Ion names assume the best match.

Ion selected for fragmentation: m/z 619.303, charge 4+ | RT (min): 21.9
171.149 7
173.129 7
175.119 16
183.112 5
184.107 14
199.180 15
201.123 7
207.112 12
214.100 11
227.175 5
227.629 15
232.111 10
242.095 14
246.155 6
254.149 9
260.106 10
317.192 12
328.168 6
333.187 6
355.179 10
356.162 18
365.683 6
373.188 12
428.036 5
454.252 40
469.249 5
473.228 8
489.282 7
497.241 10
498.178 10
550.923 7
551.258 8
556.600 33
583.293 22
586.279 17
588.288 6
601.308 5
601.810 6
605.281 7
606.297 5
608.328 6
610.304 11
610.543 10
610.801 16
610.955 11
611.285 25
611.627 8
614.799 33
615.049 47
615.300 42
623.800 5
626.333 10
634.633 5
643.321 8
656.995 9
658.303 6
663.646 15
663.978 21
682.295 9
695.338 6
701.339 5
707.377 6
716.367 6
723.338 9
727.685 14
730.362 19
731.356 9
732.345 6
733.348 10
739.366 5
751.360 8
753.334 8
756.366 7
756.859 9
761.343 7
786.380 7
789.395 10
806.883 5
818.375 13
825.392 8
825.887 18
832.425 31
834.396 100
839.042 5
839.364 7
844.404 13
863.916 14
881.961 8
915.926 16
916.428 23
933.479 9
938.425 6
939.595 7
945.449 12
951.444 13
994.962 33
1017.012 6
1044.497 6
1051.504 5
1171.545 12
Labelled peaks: 175.119 [y1 +R], 246.155 [y2 +A], 317.192 [y3 +A], 454.252 [y4 +H], 227.629 [y4++], 583.293 [y5 +E], 730.362 [y6 +F], 365.683 [y6++], 844.404 [y7 +N], 945.449 [y8 +T], 473.228 [y8++], 1171.545 [y10 +PE], 586.279 [y10++], 834.396 [y14++], 556.600 [y14+++], 915.926 [y15++ +Y], 610.955 [y15+++], 951.444 [y16++ +A], 634.633 [y16+++], 994.962 [y17++ +S], 663.646 [y17+++], 1051.504 [y18++ +L], 701.339 [y18+++], 260.106 [b2 +QM], 373.188 [b3 +L], 825.392 [y14-H2O++], 825.887 [y14-NH3++], 242.095 [b2-H2O], 355.179 [b3-H2O], 356.162 [b3-NH3], 469.249 [b4-NH3], 626.333 [b6-H2O], 789.395 [b7-H2O], 643.321 [b11-H2O++], 756.366 [b13-H2O++], 756.859 [b13-NH3++], 806.883 [b14-H2O++], 863.916 [b15-H2O++], 232.111 [a2], 614.799 [p-H2O++++], 615.049 [p-NH3++++], 173.129 [internal LS-CO], 183.112 [internal LS-H2O], 199.180 [internal LL-CO], 201.123 [internal LS], 227.175 [internal LL], 723.338 [internal PQRDPE], 615.300 [p-NH3++++ iso1], 663.978 [y17+++ iso1], 916.428 [y15++ iso1]
Assignment: QMLLSAYPQRDPETNFEHAAR
Conf.: 0.99
Next best: none found
Mods: none; Chemical formula: C107H164N32O34S; Monoisotopic mass: 2473.1808 Da; Bonds covered: 15 of 20; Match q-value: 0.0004; Protein match: NAD(P)H:FMN oxidoreductase family protein (CCNA_01516, A0A0H3C7J6); Taxon: Caulobacter vibrioides

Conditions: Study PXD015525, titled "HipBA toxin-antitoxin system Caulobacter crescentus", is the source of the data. Sample species: Caulobacter vibrioides NA1000. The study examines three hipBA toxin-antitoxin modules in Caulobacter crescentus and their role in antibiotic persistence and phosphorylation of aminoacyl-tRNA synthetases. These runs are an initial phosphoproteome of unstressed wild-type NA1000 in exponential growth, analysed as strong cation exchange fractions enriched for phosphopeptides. Conditions of this sample: strain: NA1000; material: cells; genotype: wild type; time: exponential phase; medium: PYE; extract: SCX fraction, IMAC phosphopeptide enrichment. Peptides were produced with trypsin as the protease. Spectra were acquired by HCD fragmentation; the instrument was Q Exactive.